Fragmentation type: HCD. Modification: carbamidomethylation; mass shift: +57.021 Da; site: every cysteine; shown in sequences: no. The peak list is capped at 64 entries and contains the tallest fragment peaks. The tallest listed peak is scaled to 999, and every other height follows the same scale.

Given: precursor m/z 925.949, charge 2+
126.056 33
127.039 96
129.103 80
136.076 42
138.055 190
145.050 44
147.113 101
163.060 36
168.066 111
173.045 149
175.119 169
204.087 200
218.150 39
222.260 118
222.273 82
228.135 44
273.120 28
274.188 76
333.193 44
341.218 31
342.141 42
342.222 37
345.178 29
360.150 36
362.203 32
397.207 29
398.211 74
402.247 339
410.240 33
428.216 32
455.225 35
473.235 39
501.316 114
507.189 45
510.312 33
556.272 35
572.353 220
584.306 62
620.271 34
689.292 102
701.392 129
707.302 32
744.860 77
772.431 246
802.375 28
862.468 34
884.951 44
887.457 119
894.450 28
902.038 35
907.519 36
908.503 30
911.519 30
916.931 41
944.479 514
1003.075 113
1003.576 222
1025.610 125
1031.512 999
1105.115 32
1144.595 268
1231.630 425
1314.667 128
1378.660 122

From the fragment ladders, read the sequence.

A neutral mass of 1849.883 Da follows from the precursor at m/z 925.949 with charge 2+.

y series, reading in from the C-terminus, initial value water plus a proton (19.018):
y1 175.119: +156.101 = R
y2 274.188: +99.069 = V
y3 402.247: +128.059 = Q
y4 501.316: +99.069 = V
y5 572.353: +71.037 = A
y6 701.392: +129.039 = E
y7 772.431: +71.039 = A
y8 887.457: +115.026 = D
y9 944.479: +57.022 = G
y10 1031.512: +87.033 = S
y11 1144.595: +113.083 = L/I
y12 1231.630: +87.035 = S
y13 1378.660: +147.030 = M(+15.99)
The last y ion falls 472.23 short of MH+, which corresponds to a stretch that the mass alone does not identify

The b-ion series, read from the N-terminus, with a start of 1.007 (one proton):
b 345.178: +344.171 = a stretch that the mass alone does not identify
b 473.235: +128.057 = Q
b 620.271: +147.036 = M(+15.99)
b 707.302: +87.031 = S

From these steps alone: <344.171>QM[Oxidation]SLSGDAEAVQVR. I and L are not distinguished.

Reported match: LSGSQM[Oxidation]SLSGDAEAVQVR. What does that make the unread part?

LSGS weighs 344.170, for the gap of 344.171.
Peptide mass: 1849.884 Da (calculated).

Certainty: firm, 99%
Identified fragments: 175.119 [y1+], 228.135 [int(VQ)], 273.120 [int(GSQ)], 274.188 [y2+], 345.178 [b4+], 360.150 [int(SGSQ)], 402.247 [y3+], 428.216 [int(EAVQ)], 455.225 [b5-H2O+], 473.235 [b5+], 501.316 [y4+], 556.272 [b6-CH4SO+], 572.353 [y5+], 620.271 [b6+], 689.292 [b7-H2O+], 701.392 [y6+], 707.302 [b7+], 744.860 [y14-H2O++], 772.431 [y7+], 802.375 [b8-H2O+], 887.457 [y8+], 944.479 [y9+], 1031.512 [y10+], 1144.595 [y11+], 1231.630 [y12+], 1314.667 [y13-CH4SO+], 1378.660 [y13+]